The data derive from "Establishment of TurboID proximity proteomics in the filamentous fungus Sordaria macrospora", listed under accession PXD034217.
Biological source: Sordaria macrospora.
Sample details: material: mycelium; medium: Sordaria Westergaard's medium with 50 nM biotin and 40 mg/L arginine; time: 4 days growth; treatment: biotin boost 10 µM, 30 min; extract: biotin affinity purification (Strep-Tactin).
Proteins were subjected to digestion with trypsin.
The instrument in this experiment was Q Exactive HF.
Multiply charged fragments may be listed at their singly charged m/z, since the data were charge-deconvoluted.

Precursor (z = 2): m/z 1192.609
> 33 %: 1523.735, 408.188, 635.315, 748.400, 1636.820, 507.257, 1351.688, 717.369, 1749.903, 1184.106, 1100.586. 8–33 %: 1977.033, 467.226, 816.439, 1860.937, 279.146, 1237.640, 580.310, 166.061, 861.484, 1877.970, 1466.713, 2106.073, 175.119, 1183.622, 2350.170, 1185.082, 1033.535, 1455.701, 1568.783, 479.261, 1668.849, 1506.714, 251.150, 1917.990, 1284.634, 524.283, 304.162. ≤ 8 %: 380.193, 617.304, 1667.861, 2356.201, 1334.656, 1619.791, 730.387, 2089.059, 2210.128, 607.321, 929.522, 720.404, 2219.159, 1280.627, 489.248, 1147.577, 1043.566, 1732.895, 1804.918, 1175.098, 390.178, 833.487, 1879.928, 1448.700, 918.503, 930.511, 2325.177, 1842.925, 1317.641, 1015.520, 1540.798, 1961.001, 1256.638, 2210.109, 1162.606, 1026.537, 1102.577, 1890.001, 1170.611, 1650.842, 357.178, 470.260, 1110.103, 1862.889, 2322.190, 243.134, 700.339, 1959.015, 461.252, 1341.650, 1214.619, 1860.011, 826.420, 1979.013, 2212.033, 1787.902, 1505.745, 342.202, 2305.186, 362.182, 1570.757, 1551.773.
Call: (+27.99)-HIEVQLLGDNHGNIVHLYER
Conf.: 90%
Alternative assignments: nothing close
Modified residues: formylation on the N-terminus
Molecular formula: C105H162N32O32
Theoretical neutral mass: 2383.2033 Da
Matched intensity: 89%
Backbone bonds with an ion: 19 of 19
Protein's organism: Sordaria macrospora
Residues the ladder does not order: none
Assignments: y1 175.12, y2 304.16, y3 467.23, y4 580.31, y5 717.37, y6 816.44, y7 929.52, y8 1043.57, y9 1100.59, y10 1237.64, y11 1351.69, y12 1466.71, y13 1523.74, y14 1636.82, y15 1749.90, y16 1877.97, y17 1977.03, y18 2106.07, y19 2219.16, b1 166.06, b2 279.15, b3 408.19, b4 507.26, b5 635.32, b6 748.40, b7 861.48, b8 918.50, b9 1033.54, b10 1147.58, b11 1284.63, b12 1341.65, b13 1455.70, b14 1568.78, b15 1667.86, b16 1804.92, b17 1917.99, b19 2210.11, y5-NH3 700.34, y8-NH3 1026.54, y11-NH3 1334.66, y12-H2O 1448.70, y13-NH3 1506.71, y14-NH3 1619.79, y16-NH3 1860.94, y17-H2O 1959.02, y18-NH3 2089.06, b3-H2O 390.18, b4-H2O 489.25, b5-H2O 617.30, b6-H2O 730.39, b9-H2O 1015.52, a2 251.15, a3 380.19, a4 479.26, a5 607.32, a6 720.40, a7 833.49, a11 1256.64, a14 1540.80, a17 1890.00, precursor-NH3++ 1184.11, internal-IE 243.13, internal-IEV 342.20, internal-EVQ 357.18, internal-IEVQ 470.26